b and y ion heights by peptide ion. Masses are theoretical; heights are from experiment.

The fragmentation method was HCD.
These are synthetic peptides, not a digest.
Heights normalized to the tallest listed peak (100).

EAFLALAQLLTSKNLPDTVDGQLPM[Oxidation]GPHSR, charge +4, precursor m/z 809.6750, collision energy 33
BEGIN PEAKS
175.119:10% y1
201.087:44% b2
262.151:9% y2
348.155:34% b3
399.190:50% y7²⁺
455.732:11% y8²⁺
461.239:7% b4
496.263:8% y4
532.277:13% b5
541.591:3% y15³⁺
548.272:11% y10²⁺
553.284:13% y5
579.286:2% y16³⁺
605.785:7% y11²⁺
645.361:4% b6
655.320:3% y12²⁺
689.009:2% y19³⁺
700.320:5% y6
705.843:5% y13²⁺
716.398:4% b7
760.386:4% y21³⁺
797.372:100% y7
811.883:25% y15²⁺
840.767:2% y23³⁺
844.456:4% b8
902.141:5% y25³⁺
910.456:19% y8
925.820:6% y26³⁺
963.515:3% y27³⁺
989.494:4% y18²⁺
1033.010:5% y19²⁺
1038.515:5% y9
1083.534:10% y20²⁺
1095.536:11% y10
1140.076:8% y21²⁺
1196.618:5% y22²⁺
1210.563:17% y11
1296.166:3% y24²⁺
1309.632:3% y12
1622.759:4% y15
END PEAKS

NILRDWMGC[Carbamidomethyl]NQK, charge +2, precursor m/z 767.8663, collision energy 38
BEGIN PEAKS
147.113:65% y1
228.134:73% b2
275.171:19% y2
341.218:20% b3
389.214:23% y3
399.716:7% b6²⁺
497.319:26% b4
549.245:10% y4
606.266:35% y5
612.346:100% b5
798.426:63% b6
923.386:9% y7
929.466:75% b7
986.488:83% b8
1146.518:39% b9
1194.514:13% y9
1260.561:62% b10
1307.598:22% y10
1388.620:11% b11
END PEAKS

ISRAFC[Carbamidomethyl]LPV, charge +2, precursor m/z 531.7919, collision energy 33
BEGIN PEAKS
118.086:2% y1
201.123:1% b2
215.139:100% y2
288.169:1% b5²⁺
328.223:1% y3
357.224:3% b3
368.184:1% b6²⁺
428.262:2% b4
575.330:5% b5
735.361:27% b6
848.445:21% b7
949.492:1% y8
END PEAKS

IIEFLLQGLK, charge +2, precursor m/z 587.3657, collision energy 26
BEGIN PEAKS
147.113:4% y1
227.175:33% b2
260.197:1% y2
317.218:6% y3
336.226:1% y6²⁺
356.218:9% b3
409.760:1% y7²⁺
445.277:6% y4
474.282:1% y8²⁺
503.286:5% b4
530.824:3% y9²⁺
558.361:12% y5
616.370:3% b5
671.445:11% y6
729.455:1% b6
818.513:28% y7
857.513:1% b7
914.535:1% b8
947.556:100% y8
1027.619:1% b9
1060.640:10% y9
END PEAKS

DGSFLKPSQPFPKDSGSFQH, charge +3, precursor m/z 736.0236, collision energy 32
BEGIN PEAKS
156.077:100% y1
260.088:9% b3
284.135:3% y2
407.156:10% b4
501.736:13% y9²⁺
520.240:10% b5
529.269:3% b10²⁺
575.257:3% y5
575.270:3% y10²⁺
623.796:3% y11²⁺
662.289:4% y6
777.316:8% y7
779.868:14% y14²⁺
843.915:5% y15²⁺
905.411:3% y8
960.479:16% b9
1002.464:17% y9
1204.600:5% b11
END PEAKS